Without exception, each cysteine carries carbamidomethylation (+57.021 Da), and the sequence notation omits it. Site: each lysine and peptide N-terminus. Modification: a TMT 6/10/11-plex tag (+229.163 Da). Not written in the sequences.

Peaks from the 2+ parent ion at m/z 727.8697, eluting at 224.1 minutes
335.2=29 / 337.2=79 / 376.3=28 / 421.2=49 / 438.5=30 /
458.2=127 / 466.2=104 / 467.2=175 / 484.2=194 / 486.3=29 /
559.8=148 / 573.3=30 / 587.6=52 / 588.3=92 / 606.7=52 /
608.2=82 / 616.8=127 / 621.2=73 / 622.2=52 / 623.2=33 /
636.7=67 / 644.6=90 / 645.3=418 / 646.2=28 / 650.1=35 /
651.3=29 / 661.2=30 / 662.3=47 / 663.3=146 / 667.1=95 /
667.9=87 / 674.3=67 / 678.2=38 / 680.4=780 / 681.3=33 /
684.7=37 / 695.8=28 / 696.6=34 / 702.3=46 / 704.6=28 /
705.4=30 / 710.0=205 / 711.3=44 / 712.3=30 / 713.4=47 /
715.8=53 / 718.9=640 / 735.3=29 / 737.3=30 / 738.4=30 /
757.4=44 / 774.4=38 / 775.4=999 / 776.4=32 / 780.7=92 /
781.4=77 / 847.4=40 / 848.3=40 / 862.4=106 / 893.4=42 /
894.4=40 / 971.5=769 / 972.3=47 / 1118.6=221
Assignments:
337.2 → y3
484.2 → y4
680.4 → y6
781.4 → y7
458.2 → b2
573.3 → b3
674.3 → b4
775.4 → b5
971.5 → b7
1118.6 → b8
466.2 → y4-H2O
467.2 → y4-NH3
662.3 → y6-H2O
663.3 → y6-NH3
757.4 → b5-H2O
718.9 → p-H2O^2
681.3 → y6 M+1
776.4 → b5 M+1
Candidate peptides:
#1 DIDTTPVFNGF (high)
PTMs: only the fixed ones
Calculated mass: 1453.7292 Da
Measured neutral mass: 1453.725 Da
Peptide ends: one end was not made by the enzyme
Order not fixed by the main ion series: D1-I2, P6-V7, N9-F11

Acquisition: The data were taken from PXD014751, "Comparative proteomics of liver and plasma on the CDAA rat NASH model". The sample originates from Rattus norvegicus. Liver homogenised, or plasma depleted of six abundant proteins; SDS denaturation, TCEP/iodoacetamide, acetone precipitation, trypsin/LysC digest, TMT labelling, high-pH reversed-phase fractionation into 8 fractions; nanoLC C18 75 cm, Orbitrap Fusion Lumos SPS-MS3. Enzyme: trypsin. Mass spectrometer Orbitrap Fusion Lumos, fragmentation CID. Fragment m/z values are accurate only to about 0.5.